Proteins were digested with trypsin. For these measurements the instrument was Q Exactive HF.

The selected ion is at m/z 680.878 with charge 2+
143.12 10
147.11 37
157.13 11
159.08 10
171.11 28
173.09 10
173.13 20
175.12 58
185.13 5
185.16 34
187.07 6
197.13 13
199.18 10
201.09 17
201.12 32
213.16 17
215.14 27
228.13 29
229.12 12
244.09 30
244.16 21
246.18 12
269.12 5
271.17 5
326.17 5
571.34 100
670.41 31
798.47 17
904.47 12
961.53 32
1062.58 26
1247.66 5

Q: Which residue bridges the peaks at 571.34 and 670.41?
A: Spacing 99.07 -> valine (V), residue mass 99.07.

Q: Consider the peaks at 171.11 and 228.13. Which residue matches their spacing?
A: Gap: 57.02 | Match: glycine (G) | Residue mass: 57.02

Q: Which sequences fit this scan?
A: IGGATYQVPVEVK (prob. 0.99)

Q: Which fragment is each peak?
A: 147.11 = y_1, 246.18 = y_2, 571.34 = y_5, 670.41 = y_6, 798.47 = y_7, 961.53 = y_8, 1062.58 = y_9, 1247.66 = y_12, 171.11 = b_2, 228.13 = b_3, 143.12 = a_2, 173.09 = int AT, 197.13 = int VP, 201.12 = int VE-28, 229.12 = int VE, 326.17 = int PVE

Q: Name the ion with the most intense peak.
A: m/z 571.34 represents y_5, namely the last 5 residues (PVEVK), charge 1+.

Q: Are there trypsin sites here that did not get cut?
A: It has none.

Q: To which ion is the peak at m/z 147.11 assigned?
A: The peak at m/z 147.11 is y_1: the last residue (K), charge 1+.